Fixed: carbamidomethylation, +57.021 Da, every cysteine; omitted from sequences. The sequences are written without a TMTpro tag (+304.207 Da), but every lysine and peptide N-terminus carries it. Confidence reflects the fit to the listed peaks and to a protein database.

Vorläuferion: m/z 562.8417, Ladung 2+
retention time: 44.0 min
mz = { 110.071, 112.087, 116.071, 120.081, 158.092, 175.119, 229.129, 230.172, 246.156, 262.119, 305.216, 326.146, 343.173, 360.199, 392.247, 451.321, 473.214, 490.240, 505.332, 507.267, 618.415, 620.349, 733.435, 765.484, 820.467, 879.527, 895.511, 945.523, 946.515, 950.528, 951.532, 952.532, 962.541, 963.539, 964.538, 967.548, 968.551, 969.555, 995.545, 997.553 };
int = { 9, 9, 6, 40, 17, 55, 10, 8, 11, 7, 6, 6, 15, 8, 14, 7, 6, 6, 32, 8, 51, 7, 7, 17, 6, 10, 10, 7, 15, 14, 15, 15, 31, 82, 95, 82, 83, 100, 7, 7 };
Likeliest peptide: SLLFNAR
Posterior probability: 99%
Modified residues: only the fixed ones | Calculated mass: 1123.6674 Da | Precursor mass error: +1.3 ppm | Matched intensity: 34% | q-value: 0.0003 | Source protein: Nipped-B-like protein (NIPBL, Q6KC79) | Position in protein: 39-45 | Species: Homo sapiens | Precursor neutral mass: 1123.669 Da
What each peak is: [(112.087, "imm R-NH3"), (120.081, "imm F"), (158.092, "y1-NH3"), (175.119, "y1"), (229.129, "y2-NH3"), (246.156, "y2"), (305.216, "cleaved tag"), (343.173, "y3-NH3"), (360.199, "y3"), (392.247, "b1"), (490.240, "y4-NH3"), (505.332, "b2"), (507.267, "y4"), (618.415, "b3"), (620.349, "y5"), (733.435, "y6"), (765.484, "b4"), (879.527, "b5")]

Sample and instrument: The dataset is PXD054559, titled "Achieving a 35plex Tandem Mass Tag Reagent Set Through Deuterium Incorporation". Sample source (organism): Homo sapiens. Recorded for this sample: material: cells. The protease here was trypsin. Fragmented by HCD.